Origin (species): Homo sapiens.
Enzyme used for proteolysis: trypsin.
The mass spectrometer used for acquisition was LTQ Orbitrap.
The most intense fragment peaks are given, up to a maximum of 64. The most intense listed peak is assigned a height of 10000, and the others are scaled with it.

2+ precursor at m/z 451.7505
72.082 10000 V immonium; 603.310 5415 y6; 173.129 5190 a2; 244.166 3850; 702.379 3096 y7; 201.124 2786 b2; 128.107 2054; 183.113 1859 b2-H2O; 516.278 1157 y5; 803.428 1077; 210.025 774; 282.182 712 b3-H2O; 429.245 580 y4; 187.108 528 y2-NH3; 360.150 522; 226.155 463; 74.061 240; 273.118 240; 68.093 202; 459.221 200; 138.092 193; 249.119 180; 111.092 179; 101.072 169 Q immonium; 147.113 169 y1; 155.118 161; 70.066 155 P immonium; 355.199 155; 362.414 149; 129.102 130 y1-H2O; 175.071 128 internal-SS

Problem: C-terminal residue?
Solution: K, lysine.

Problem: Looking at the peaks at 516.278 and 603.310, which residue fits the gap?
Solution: Gap of 87.032 observed, consistent with residue mass 87.032 for serine (S).

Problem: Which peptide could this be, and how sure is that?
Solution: SIVSSPQGK
Confidence: confident, 99%